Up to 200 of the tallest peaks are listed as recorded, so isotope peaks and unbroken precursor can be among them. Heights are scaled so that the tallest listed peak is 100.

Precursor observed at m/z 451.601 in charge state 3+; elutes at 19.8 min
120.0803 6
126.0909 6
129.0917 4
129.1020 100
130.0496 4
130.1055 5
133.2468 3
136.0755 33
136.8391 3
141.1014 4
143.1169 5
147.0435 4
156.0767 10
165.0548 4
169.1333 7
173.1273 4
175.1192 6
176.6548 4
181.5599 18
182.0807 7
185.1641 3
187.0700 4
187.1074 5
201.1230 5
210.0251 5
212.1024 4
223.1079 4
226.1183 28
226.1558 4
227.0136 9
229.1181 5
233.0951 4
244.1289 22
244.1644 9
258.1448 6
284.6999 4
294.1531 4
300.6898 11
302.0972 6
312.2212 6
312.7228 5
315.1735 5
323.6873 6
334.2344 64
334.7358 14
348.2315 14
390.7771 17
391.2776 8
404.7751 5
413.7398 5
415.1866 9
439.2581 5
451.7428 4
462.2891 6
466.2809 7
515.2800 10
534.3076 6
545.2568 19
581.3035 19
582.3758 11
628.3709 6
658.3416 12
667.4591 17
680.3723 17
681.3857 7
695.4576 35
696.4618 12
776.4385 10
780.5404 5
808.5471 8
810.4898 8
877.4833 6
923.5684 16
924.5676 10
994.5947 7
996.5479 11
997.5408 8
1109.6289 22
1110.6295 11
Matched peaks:
226.16: y2-H2O
244.16: y2
348.23: b6++
404.78: b7++
462.29: b8++
545.26: y5
658.34: y6
667.46: a6
695.46: b6
696.46: b6 isotope
808.55: b7
923.57: b8
924.57: b8 isotope
994.59: b9
1109.63: b10
1110.63: b10 isotope
Sequences that fit:
1) IKRTPVIDADKP	strong, 90%
Modifications: none | Molecular formula: C60H105N17O18 | Calculated mass: 1351.7823 Da | Bonds covered: 5 of 11 | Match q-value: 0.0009 | From protein: Cytoplasmic dynein 1 heavy chain 1 (DYNC1H1, Q14204) | Location: 119-130 | Taxon: Homo sapiens | Stretches of unproven order: I1-V6, K11-P12

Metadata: The material is from Homo sapiens. Digestion enzyme: chymotrypsin. Acquisition: HCD on Orbitrap Eclipse.